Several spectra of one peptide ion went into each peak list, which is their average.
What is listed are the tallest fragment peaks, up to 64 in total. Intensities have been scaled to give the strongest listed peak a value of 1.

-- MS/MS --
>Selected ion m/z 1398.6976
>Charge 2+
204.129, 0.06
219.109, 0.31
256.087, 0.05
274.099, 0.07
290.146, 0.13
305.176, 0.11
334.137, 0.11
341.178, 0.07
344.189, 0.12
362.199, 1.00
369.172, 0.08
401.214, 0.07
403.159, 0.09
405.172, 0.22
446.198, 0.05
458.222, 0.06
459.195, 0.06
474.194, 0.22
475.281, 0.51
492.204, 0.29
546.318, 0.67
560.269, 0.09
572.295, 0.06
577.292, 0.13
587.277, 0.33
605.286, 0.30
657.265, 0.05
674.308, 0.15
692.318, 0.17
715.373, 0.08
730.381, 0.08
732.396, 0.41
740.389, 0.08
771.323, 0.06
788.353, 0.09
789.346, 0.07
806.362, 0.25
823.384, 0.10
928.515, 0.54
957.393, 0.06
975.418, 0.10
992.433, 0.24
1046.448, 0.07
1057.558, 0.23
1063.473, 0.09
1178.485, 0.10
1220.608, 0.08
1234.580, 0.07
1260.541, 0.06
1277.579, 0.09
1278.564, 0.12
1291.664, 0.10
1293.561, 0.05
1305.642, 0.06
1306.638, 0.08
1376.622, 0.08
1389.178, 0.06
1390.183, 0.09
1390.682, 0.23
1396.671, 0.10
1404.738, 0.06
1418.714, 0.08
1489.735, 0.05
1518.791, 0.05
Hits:
1. AFADSISNW(ox)ADVVIAYEPVWAIGTGK: 99%
Modifications: oxidation on W9 | Explained intensity: 70% | Order not fixed by the main ion series: A1-F2, W9-V12, P18-V19, T24-K26
Peak labels: 305.18: y(3)+; 362.20: y(4)+; 475.28: y(5)+; 546.32: y(6)+; 732.40: y(7)+; 928.52: y(9)+; 1057.56: y(10)+; 1220.61: y(11)+; 1291.66: y(12)+; 1404.74: y(13)+; 219.11: b(2)+; 290.15: b(3)+; 405.17: b(4)+; 492.20: b(5)+; 605.29: b(6)+; 692.32: b(7)+; 806.36: b(8)+; 1293.56: b(12)+; 344.19: y(4)-H2O+; 715.37: y(7)-NH3+; 474.19: b(5)-H2O+; 587.28: b(6)-H2O+; 674.31: b(7)-H2O+; 788.35: b(8)-H2O+; 577.29: a(6)+; 256.09: internal ADS-H2O; 274.10: internal ADS; 334.14: internal FAD; 789.35: b(8)-H2O+ iso1

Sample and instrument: Material from Zea mays was analysed. Ion dissociation was performed by CID.